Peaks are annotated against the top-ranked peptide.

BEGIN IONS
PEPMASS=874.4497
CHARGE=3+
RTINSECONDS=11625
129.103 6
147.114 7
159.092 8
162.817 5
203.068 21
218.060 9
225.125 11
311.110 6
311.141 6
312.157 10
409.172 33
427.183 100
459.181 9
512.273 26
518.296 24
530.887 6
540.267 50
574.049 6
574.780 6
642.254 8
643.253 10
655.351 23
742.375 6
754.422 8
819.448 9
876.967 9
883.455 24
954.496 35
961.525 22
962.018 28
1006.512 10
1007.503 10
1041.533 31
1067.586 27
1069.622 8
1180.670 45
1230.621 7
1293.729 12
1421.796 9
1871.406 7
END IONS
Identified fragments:
- 129.103: y1-H2O+
- 147.114: y1+
- 203.068: int SD
- 218.060: int C(+57.02)G
- 225.125: b2+
- 312.157: b3+
- 409.172: b4-H2O+
- 427.183: b4+
- 459.181: int NSEQ
- 512.273: a5+
- 518.296: y5+
- 540.267: b5+
- 655.351: y6+
- 754.422: y7+
- 819.448: y15++
- 883.455: y8+
- 954.496: y9+
- 961.525: y18++
- 962.018: y18++ isotope
- 1041.533: y19++
- 1067.586: y10+
- 1180.670: y11+
- 1293.729: y12+
- 1421.796: y13+
Candidates:
1. (-17.03)-QLSDLC(+57.02)GLNSEQILLAEVHGSNIK 0.99
Formula: C112H185N31O39S
Calculated monoisotopic mass: 2620.3167 Da
Precursor mass error: +4.0 ppm
Bond coverage: 16 of 23
Order not shown by the fragments: Q1-L2, G7-N9, S10-E11, G20-I23

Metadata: This sample is of Homo sapiens origin. The proteins were cleaved with trypsin. Fragmented by HCD.